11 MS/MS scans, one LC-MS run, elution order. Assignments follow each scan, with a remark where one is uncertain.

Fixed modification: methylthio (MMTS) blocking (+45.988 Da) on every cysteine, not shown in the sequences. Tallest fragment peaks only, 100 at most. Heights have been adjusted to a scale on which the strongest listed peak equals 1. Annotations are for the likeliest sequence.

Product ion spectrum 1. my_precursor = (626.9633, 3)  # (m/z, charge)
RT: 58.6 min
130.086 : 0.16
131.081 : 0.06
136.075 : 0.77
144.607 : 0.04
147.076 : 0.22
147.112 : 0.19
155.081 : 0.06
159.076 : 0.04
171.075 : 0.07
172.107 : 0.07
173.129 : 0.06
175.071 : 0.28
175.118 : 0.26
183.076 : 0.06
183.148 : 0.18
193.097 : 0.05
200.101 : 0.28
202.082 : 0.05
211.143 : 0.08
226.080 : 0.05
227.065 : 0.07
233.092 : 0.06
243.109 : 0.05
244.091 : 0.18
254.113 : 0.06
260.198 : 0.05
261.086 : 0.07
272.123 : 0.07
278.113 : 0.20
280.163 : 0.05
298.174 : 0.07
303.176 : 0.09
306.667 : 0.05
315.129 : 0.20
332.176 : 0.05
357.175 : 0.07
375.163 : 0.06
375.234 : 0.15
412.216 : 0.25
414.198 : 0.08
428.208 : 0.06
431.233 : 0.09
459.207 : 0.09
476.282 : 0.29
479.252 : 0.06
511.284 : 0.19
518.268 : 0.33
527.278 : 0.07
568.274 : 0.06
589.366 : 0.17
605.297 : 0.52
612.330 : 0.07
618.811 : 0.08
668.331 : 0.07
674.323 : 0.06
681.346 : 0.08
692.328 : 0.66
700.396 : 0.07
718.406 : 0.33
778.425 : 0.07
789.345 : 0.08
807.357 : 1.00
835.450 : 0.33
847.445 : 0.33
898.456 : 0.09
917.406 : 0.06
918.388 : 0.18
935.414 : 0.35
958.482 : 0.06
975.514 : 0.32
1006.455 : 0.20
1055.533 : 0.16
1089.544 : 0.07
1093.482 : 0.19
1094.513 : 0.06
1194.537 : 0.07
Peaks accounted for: 131.081: int(SA-CO), 147.076: a2, 159.076: int(SA), 172.107: int(AQ-CO), 175.071: b2, 175.118: y1, 183.148: int(PL-CO), 200.101: int(AQ), 202.082: int(SN), 211.143: int(PL), 244.091: int(QN(+0.98)), 254.113: b3-H2O, 272.123: b3, 280.163: int(SPL-H2O), 298.174: int(SPL), 303.176: y2, 315.129: int(AQN(+0.98)), 412.216: int(PLSN), 431.233: y3, 459.207: y8-H2O(2+), 511.284: int(PLSNV), 518.268: y4, 568.274: b6-H2O, 605.297: y5, 612.330: int(PLSNVT), 674.323: y6-H2O, 692.328: y6, 789.345: y7-H2O, 807.357: y7, 917.406: y8-H2O, 918.388: y8-NH3, 935.414: y8, 1006.455: y9, 1093.482: y10, 1194.537: y11
Suggested sequence: SSPLSNVTSAQN(+0.98)SSSQQR (high)
Calculated monoisotopic mass: 1877.8715 Da
Organism: Saccharomyces cerevisiae

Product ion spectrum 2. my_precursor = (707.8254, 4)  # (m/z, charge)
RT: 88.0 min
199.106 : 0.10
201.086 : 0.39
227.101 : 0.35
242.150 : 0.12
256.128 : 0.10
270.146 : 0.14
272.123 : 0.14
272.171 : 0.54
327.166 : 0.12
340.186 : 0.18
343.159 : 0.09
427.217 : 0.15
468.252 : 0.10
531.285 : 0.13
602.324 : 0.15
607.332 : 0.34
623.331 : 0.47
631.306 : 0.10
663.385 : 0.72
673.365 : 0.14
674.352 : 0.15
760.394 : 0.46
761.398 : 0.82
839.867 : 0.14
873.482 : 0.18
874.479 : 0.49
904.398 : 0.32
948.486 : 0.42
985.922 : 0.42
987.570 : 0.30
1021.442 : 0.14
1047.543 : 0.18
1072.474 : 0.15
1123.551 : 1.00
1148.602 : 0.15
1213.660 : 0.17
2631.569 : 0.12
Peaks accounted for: 242.150: b3, 272.123: int(AEA), 343.159: int(AEAA), 839.867: y14(2+), 904.398: y15(2+), 985.922: y16(2+), 1021.442: y17(2+), 1123.551: y9
Suggested sequence: GLAEAAATTAYEDSESHPQIEEQSHR picked at isotope +1 (low)

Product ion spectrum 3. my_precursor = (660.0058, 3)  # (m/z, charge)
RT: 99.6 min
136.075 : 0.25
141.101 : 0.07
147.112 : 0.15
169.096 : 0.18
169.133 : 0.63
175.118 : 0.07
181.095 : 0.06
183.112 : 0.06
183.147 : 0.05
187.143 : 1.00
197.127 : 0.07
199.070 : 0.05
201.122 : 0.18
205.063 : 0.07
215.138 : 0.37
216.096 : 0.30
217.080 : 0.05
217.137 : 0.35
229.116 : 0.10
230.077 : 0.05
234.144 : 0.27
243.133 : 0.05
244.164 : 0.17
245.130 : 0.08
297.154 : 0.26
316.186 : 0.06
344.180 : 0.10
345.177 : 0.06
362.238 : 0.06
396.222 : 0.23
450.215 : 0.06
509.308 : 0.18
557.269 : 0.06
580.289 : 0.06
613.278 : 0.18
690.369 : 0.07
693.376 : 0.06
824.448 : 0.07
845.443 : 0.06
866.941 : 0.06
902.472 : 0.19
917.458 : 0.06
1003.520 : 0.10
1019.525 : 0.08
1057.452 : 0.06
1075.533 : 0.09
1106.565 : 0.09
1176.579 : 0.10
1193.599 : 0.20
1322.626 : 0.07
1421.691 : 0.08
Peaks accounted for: 147.112: y1, 217.137: a2, 234.144: y2, 245.130: b2, 580.289: y6, 693.376: y7, 866.941: y17(2+), 917.458: y9, 1075.533: y11, 1176.579: y12
Suggested sequence: LMSQLDLTSASHLGTSTSK picked at isotope +1 (fairly high)
Calculated monoisotopic mass: 1975.9885 Da
Organism: Saccharomyces cerevisiae

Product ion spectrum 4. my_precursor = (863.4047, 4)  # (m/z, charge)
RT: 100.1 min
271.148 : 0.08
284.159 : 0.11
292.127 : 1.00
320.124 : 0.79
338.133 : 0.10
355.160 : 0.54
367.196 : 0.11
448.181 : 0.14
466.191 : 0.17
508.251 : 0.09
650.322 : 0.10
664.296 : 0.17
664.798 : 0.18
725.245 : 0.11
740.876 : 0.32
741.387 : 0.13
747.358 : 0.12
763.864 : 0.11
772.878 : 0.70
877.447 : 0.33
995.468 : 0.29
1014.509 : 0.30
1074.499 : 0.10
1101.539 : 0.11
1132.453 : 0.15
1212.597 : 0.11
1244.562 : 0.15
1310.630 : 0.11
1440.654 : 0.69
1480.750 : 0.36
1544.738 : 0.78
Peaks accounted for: 284.159: int(PVS), 292.127: int(YQ), 320.124: b3-H2O, 338.133: b3, 448.181: b4-H2O, 466.191: b4, 650.322: y5, 740.876: y14-CH4SO(2+), 763.864: y14-H2O(2+), 772.878: y14(2+), 877.447: y7, 995.468: y27(3+), 1014.509: y8, 1101.539: y9, 1544.738: y14
Suggested sequence: SSYQPVSTTNFEHENAIPTASSSHNLLM(+15.99)SQR picked at isotope +1 (low) or SSYQPVSTTNFEHEN(+0.98)AIPTASSSHNLLM(+15.99)SQR (very low) or SSYQPVSTTN(+0.98)FEHENAIPTASSSHNLLM(+15.99)SQR (very low)
The extra dalton could be deamidation or an isotope peak.

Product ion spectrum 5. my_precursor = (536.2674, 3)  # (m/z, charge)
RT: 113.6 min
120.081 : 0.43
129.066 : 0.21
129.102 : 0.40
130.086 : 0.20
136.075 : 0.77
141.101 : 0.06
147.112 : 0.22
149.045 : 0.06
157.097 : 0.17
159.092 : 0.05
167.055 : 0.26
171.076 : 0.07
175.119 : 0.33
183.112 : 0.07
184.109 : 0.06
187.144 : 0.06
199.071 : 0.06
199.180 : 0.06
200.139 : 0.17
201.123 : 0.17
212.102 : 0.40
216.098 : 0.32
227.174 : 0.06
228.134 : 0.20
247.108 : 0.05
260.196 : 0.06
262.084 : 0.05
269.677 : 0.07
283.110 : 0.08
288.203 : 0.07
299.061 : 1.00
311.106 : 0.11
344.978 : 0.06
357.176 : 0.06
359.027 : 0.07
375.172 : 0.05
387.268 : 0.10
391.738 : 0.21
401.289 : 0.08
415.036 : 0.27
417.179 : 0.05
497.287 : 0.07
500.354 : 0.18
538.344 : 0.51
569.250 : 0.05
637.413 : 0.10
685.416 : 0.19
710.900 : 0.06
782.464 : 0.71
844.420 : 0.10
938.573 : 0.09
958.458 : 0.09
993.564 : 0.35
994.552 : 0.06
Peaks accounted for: 120.081: imm(F), 136.075: imm(Y), 175.119: y1, 184.109: int(PN-CO), 199.071: b2-NH3, 199.180: int(LL-CO), 212.102: int(PN), 216.098: b2, 227.174: int(LL), 262.084: int(NM(+15.99)), 269.677: y4(2+), 283.110: int(M(+15.99)Y-CO), 288.203: y2, 311.106: int(M(+15.99)Y), 391.738: y6(2+), 401.289: y3, 497.287: y8(2+), 538.344: y4, 685.416: y5, 782.464: y6, 993.564: y8
Suggested sequence: TNM(+15.99)YSPNPFHLLR picked at isotope +1 (high)
Calculated monoisotopic mass: 1604.7769 Da
Organism: Saccharomyces cerevisiae

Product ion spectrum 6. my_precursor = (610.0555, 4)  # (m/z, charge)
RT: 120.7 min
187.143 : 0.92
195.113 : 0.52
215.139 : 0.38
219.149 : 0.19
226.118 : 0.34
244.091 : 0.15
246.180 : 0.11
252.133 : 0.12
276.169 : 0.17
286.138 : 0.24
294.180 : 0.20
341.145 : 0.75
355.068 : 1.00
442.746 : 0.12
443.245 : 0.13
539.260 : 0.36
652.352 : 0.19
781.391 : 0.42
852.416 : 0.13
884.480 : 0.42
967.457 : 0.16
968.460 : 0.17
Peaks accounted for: 244.091: int(AN(+0.98)G), 276.169: b2, 286.138: int(N(+0.98)GL), 294.180: y2, 341.145: int(PQD), 539.260: y4, 652.352: y5, 781.391: y6, 852.416: y7, 967.457: y8, 968.460: y8 iso1
Suggested sequence: KFEQDKAN(+0.98)GLIPQDAEINMFK (medium)

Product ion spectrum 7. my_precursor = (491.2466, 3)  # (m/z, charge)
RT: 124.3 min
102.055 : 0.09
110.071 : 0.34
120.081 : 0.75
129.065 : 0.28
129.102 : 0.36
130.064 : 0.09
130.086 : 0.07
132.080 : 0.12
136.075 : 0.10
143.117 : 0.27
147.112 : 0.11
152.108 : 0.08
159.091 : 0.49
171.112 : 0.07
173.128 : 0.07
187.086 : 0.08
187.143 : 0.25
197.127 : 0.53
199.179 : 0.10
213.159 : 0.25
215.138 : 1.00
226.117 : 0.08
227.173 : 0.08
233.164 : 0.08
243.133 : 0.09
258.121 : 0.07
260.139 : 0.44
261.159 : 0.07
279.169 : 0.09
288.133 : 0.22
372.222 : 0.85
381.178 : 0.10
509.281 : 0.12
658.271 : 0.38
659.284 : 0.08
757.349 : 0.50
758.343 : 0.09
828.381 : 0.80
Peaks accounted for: 102.055: a1, 110.071: imm(H), 129.065: int(GA), 129.102: y1-H2O, 130.086: y1-NH3, 143.117: int(AV-CO), 147.112: y1, 159.091: imm(W), 171.112: int(AV), 199.179: int(IL-CO), 215.138: a2, 226.117: int(PGA), 227.173: int(IL), 243.133: b2, 258.121: int(WA), 260.139: int(TW-CO), 288.133: int(TW), 372.222: y4, 509.281: y5, 658.271: y6, 757.349: y7, 828.381: y8
Suggested sequence: EILTWAVCHPGAK picked at isotope +1 (high)
Calculated monoisotopic mass: 1469.7159 Da
Organism: Saccharomyces cerevisiae

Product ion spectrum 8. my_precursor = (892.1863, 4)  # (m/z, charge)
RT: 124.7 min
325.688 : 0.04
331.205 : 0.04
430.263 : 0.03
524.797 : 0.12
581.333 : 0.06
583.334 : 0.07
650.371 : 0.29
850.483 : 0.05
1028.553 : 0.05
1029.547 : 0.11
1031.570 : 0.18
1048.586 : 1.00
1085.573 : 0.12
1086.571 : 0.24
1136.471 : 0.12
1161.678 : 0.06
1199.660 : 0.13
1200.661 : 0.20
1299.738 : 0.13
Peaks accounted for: 325.688: y5(2+), 524.797: y9(2+), 581.333: y10(2+), 650.371: y5, 850.483: y7, 1031.570: y9-NH3, 1048.586: y9, 1136.471: b19-H2O(2+), 1161.678: y10
Suggested sequence: TYHQSPFM(+15.99)DQYKEEDSTVSILPTSLPQIHR picked at isotope +2 (low)

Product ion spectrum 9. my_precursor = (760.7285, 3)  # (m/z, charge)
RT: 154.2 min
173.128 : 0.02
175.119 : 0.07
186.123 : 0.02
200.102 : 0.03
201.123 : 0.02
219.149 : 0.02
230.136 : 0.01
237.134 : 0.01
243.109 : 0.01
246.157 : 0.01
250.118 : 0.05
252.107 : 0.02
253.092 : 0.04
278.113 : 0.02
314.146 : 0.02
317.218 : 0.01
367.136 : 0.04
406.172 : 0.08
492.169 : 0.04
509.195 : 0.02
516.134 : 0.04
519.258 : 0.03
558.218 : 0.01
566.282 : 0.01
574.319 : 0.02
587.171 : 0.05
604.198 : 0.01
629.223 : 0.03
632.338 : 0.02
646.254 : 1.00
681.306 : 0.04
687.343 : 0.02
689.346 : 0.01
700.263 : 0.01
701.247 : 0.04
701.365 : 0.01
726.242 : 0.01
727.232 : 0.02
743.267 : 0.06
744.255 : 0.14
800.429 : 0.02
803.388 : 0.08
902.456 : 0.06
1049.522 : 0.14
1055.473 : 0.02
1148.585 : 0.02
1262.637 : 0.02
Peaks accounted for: 250.118: a2, 278.113: b2, 314.146: int(AQN), 317.218: y3, 406.172: b3, 519.258: b4, 566.282: y10-NH3(2+), 574.319: y5, 632.338: b5, 687.343: y12-NH3(2+), 689.346: y6, 701.365: b6-H2O, 800.429: b7-H2O, 803.388: y7, 902.456: y8, 1049.522: y9, 1148.585: y10, 1262.637: y11
Suggested sequence: NYQILSVAQNVFVNDEQAVK picked at isotope +1 (high)
Calculated monoisotopic mass: 2278.1594 Da
Organism: Saccharomyces cerevisiae

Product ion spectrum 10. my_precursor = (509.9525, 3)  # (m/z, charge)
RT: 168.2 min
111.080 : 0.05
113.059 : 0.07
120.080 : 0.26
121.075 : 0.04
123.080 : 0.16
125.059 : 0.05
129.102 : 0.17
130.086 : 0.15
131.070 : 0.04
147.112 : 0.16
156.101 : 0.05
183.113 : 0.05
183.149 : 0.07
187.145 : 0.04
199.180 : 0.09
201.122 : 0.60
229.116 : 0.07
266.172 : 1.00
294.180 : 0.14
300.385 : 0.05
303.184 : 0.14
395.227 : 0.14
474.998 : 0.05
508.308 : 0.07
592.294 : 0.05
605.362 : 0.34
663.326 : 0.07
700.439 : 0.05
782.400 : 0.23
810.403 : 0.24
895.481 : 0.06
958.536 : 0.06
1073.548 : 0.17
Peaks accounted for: 120.080: imm(F), 129.102: y1-H2O, 130.086: y1-NH3, 147.112: y1, 201.122: a2, 229.116: b2, 294.180: y2, 303.184: y5(2+), 395.227: y3, 508.308: y4, 592.294: b5, 605.362: y5, 663.326: b6, 700.439: y6-H2O, 782.400: a7, 810.403: b7, 1073.548: y9
Suggested sequence: DIILDAFLPITFK + a sodium ion in place of a proton (+21.982 Da) (site open) (fairly high)
Organism: Saccharomyces cerevisiae

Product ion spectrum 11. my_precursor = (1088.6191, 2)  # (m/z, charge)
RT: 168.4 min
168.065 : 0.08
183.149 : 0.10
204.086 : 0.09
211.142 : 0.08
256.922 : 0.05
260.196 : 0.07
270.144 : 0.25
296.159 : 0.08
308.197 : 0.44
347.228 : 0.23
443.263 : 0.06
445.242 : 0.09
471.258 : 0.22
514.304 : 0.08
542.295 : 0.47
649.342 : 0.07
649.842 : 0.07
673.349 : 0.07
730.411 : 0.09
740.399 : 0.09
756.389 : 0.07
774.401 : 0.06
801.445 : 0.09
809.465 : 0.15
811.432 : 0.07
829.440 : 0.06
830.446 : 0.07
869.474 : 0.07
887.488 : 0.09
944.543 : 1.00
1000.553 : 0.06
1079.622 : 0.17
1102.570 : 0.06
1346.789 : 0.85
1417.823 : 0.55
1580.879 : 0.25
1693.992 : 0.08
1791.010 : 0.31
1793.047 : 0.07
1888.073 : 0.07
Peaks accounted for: 183.149: int(LP-CO), 211.142: int(LP), 260.196: y2, 270.144: b3-H2O, 308.197: int(LPP), 347.228: y3, 445.242: int(PLYA), 471.258: int(PPLY), 542.295: int(PPLYA), 673.349: int(PAVYEL), 740.399: b7-H2O, 801.445: a8, 811.432: b8-H2O, 829.440: b8, 830.446: b8 iso1, 887.488: y16-NH3(2+), 944.543: y17(2+), 1079.622: y9, 1346.789: y12, 1417.823: y13, 1580.879: y14, 1693.992: y15, 1791.010: y16, 1888.073: y17
Suggested sequence: SSLPPLYAPAVYELTLISLK picked at isotope +1 (fairly high)
Calculated monoisotopic mass: 2174.2239 Da
Organism: Saccharomyces cerevisiae

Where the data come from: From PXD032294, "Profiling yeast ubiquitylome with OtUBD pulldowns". The sample under study is from Saccharomyces cerevisiae. Digest: trypsin. The mass spectrometer was Q Exactive.